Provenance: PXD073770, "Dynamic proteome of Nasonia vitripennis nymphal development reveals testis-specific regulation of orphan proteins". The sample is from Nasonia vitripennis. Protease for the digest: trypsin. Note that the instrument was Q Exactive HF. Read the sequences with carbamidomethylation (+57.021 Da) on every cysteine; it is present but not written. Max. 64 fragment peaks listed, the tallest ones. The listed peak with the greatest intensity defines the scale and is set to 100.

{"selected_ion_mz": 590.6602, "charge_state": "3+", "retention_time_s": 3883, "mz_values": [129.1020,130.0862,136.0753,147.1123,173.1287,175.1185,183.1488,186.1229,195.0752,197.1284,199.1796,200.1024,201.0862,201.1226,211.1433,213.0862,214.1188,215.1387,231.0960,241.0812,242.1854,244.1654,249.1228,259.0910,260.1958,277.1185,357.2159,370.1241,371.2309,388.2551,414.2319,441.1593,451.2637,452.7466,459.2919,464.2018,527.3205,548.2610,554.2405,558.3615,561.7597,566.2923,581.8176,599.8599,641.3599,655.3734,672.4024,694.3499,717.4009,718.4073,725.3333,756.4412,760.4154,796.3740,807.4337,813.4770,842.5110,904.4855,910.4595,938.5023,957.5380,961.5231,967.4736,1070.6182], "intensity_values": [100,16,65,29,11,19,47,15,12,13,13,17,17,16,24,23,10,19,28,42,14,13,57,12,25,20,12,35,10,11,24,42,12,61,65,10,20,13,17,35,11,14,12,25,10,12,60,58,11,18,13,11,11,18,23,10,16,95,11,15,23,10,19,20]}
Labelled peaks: 147.1123: y1, 260.1958: y2, 388.2551: y3, 459.2919: y4, 558.3615: y5, 672.4024: y6, 842.5110: y8, 957.5380: y9, 1070.6182: y10, 599.8599: y11^2+, 756.4412: y14^2+, 259.0910: b2, 129.1020: y1-H2O, 130.0862: y1-NH3, 242.1854: y2-H2O, 371.2309: y3-NH3, 655.3734: y6-NH3, 241.0812: b2-H2O, 370.1241: b3-H2O, 441.1593: b4-H2O, 554.2405: b5-H2O, 967.4736: b9-H2O, 231.0960: a2, 414.2319: int. KIDG
Best match: EEEAIKIDGLNVAQIK
Conf.: very high
Mods: none | Mass error: +1.0 ppm | Matched intensity: 44% | Backbone bonds with an ion: 11 of 15 | Source protein: Heat shock protein 83 (100114164, A0A7M7G1R4) | Location: 53-68 | Residues the ladder does not order: E3-I5, G9-L10